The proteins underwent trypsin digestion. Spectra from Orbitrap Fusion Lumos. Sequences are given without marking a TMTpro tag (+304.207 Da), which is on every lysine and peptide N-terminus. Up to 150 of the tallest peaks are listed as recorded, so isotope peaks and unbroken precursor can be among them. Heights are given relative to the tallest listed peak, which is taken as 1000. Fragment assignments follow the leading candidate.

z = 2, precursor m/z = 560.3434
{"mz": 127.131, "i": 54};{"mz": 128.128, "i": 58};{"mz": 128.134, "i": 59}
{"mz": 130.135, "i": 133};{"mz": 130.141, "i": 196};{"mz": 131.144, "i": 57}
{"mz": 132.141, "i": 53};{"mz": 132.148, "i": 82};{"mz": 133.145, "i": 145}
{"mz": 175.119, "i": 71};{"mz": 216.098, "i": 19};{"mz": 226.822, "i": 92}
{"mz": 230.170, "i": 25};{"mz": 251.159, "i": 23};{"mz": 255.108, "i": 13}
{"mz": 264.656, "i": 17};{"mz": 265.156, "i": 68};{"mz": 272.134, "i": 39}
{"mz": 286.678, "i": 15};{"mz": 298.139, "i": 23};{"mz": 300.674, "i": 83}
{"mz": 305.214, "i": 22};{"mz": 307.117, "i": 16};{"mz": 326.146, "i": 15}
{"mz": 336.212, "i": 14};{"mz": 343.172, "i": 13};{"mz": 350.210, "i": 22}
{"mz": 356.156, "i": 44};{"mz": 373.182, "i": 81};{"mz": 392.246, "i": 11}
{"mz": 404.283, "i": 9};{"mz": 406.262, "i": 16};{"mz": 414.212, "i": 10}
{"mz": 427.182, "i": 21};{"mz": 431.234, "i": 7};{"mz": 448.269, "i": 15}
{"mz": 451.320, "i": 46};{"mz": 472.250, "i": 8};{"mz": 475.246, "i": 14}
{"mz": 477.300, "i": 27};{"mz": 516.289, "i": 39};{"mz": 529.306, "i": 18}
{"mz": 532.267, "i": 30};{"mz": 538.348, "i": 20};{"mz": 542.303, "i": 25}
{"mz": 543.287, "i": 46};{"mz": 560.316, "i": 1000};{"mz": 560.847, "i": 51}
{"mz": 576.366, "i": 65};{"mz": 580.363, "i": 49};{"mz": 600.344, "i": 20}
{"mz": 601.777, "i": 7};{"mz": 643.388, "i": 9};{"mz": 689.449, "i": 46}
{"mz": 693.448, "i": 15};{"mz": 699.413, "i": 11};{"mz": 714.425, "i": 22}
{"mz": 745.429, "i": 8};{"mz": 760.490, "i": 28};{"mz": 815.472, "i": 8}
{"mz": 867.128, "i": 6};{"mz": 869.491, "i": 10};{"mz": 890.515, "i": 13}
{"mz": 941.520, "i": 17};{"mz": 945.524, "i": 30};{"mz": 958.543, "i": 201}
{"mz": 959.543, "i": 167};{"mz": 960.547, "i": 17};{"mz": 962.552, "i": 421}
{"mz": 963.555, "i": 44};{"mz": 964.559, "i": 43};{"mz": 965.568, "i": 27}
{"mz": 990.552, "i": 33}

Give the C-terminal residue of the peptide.
It is arginine (R).

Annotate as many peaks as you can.
| m/z | ion |
|---|---|
| 130.141 | reporter ion |
| 133.145 | reporter ion |
| 130.135 | reporter ion |
| 132.148 | reporter ion |
| 175.119 | y1 |
| 576.366 | b3 |
| 128.134 | reporter ion |
| 128.128 | reporter ion |
| 131.144 | reporter ion |
| 127.131 | reporter ion |
| 132.141 | reporter ion |
| 689.449 | b4 |
| 760.490 | b5 |
| 477.300 | b2 |
| 305.214 | intact tag |
| 714.425 | y7 |
| 406.262 | b1 |
| 343.172 | y3-NH3 |
| 414.212 | y4-NH3 |
| 643.388 | y6 |
| 431.234 | y4 |

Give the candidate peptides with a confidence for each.
TAVLAQGR, very strong

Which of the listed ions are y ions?
y1, y4, y6 and y7.